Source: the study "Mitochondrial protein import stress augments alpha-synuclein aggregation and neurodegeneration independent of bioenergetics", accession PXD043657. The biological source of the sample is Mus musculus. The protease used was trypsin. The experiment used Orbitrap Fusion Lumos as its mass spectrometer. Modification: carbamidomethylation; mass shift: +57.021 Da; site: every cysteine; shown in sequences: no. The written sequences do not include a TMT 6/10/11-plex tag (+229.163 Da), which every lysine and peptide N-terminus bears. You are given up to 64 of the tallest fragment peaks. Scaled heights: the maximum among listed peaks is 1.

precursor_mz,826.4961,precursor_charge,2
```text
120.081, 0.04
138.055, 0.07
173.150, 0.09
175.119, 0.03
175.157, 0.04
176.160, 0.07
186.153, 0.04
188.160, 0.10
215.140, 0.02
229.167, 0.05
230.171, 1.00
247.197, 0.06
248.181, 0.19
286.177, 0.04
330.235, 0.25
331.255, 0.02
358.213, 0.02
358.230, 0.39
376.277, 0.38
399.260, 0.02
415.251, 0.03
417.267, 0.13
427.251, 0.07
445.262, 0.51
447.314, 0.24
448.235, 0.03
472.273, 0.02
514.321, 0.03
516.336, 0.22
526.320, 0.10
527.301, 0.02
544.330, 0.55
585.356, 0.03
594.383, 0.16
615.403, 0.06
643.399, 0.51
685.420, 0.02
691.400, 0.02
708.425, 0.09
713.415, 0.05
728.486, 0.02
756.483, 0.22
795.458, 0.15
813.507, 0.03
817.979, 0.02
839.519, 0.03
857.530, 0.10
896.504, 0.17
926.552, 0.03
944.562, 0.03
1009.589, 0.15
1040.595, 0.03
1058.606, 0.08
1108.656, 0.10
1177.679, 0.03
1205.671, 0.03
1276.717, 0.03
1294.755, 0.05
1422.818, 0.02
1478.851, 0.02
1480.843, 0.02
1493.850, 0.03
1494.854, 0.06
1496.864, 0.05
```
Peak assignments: 376.277 = y1 | 447.314 = y2 | 594.383 = y3 | 708.425 = y4 | 795.458 = y5 | 896.504 = y6 | 1009.589 = y7 | 1108.656 = y8 | 1294.755 = y10 | 358.230 = b1 | 445.262 = b2 | 544.330 = b3 | 643.399 = b4 | 756.483 = b5 | 857.530 = b6 | 944.562 = b7 | 1058.606 = b8 | 1205.671 = b9 | 1276.717 = b10 | 691.400 = y4-NH3 | 427.251 = b2-H2O | 526.320 = b3-H2O | 527.301 = b3-NH3 | 839.519 = b6-H2O | 926.552 = b7-H2O | 1040.595 = b8-H2O | 330.235 = a1 | 417.267 = a2 | 516.336 = a3 | 615.403 = a4 | 728.486 = a5 | 1177.679 = a9 | 817.979 = precursor-NH3++ | 215.140 = int(LT) | 286.177 = int(SVV) | 399.260 = int(SVVL) | 120.081 = imm(F) | 230.171 = whole tag
Leading candidate: QSVVLTSNFAK, secure
Theoretical neutral mass: 1650.9711 Da
Precursor mass error: +4.0 ppm
Intensity explained: 83%
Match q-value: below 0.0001